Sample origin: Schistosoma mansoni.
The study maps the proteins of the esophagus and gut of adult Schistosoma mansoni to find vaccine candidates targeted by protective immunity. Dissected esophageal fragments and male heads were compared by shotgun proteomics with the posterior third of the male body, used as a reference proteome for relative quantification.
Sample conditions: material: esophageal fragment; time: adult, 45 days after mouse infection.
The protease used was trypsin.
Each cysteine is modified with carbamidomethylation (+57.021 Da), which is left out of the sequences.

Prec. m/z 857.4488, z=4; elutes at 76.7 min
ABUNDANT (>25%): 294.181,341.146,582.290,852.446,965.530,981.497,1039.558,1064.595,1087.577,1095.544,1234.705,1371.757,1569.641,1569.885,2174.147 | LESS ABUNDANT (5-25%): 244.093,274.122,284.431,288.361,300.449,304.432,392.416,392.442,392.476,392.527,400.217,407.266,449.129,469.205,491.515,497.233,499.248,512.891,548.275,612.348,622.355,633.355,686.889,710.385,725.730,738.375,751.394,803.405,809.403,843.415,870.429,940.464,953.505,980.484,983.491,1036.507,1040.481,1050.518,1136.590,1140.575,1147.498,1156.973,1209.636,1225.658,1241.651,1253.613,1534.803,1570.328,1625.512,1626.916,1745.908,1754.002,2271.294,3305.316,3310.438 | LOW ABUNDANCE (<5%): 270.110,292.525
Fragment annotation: y(2)+ = 294.18 | y(3)+ = 407.27 | y(5)+ = 622.36 | y(6)+ = 751.39 | y(7)+ = 852.45 | y(8)+ = 965.53 | y(9)+ = 1064.60 | y(11)+ = 1234.71 | y(12)+ = 1371.76 | y(13)+ = 1534.80 | y(19)+ = 2174.15 | y(19)++ = 1087.58 | b(9)+ = 983.49 | b(12)+ = 1253.61 | internal PQD = 341.15 | internal KDGV = 400.22 | internal PQDQ = 469.21 | internal PQDQL = 582.29 | internal PQDQLK = 710.39
Suggested sequence: SAPQDQLKDGVNPPFANLYHGLVLTESQLFK
Confidence: 90%
PTMs: none | Formula: C156H240N40O47 | Matched intensity: 46% | Backbone bonds with an ion: 12 of 30 | Protein: GrpE protein homolog (A0A3Q0KGT2) | Measured neutral mass: 3425.766 Da